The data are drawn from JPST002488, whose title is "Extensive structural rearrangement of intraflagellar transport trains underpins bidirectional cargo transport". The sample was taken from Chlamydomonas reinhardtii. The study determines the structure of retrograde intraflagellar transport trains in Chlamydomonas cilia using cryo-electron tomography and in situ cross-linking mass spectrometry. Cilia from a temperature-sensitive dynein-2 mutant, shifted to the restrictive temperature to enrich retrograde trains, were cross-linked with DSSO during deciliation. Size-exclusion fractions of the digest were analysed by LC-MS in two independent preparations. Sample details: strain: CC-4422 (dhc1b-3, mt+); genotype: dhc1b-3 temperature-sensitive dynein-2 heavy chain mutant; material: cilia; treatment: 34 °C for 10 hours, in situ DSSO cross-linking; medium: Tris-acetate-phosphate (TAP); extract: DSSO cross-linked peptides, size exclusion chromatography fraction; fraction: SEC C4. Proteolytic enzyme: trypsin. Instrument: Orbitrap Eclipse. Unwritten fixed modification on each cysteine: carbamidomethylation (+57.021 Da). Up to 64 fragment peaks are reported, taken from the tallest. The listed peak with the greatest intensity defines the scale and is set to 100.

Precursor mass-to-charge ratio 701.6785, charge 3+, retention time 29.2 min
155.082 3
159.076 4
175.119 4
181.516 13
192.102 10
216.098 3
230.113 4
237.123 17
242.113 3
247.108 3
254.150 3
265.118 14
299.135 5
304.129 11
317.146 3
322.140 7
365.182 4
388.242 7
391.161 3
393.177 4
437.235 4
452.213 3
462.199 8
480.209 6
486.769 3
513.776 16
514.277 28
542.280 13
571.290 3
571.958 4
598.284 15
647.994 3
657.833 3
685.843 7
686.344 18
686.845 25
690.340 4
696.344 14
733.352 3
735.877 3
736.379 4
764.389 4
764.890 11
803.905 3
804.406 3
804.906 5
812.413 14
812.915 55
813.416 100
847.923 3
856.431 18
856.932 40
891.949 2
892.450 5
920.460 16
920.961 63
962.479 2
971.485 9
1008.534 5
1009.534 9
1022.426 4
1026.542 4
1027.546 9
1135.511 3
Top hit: YTGASPGVGATDPLGAANDGRR
Estimated confidence: fairly high
Also possible: none found
Modified residues: none | Theoretical neutral mass: 2102.0141 Da | Protein: non-specific serine/threonine protein kinase (CHLRE_16g661100v5, A0A2K3CTL5) | Position in protein: 488-509 | Species: Chlamydomonas reinhardtii | Residues whose order the peaks leave open: Y1-T2, P6-V8, G9-T11, P13-D19, G20-R21
Peaks accounted for:
175.119  y1
216.098  int(GAS)
230.113  int(TGA)
237.123  a2
242.113  int(SPG)
247.108  b2-H2O
254.150  int(PGV)
265.118  b2
304.129  b3-H2O
317.146  int(TGAS)
322.140  b3
365.182  a4
388.242  y3
393.177  b4
452.213  a5
462.199  b5-H2O
480.209  b5
513.776  y10^2
571.290  y11^2
685.843  y14^2
733.352  b8
803.905  y17-NH3^2
804.406  y17-NH3^2 isotope
804.906  y17-NH3^2 2nd isotope
812.413  y17^2
1008.534  y10-H2O
1026.542  y10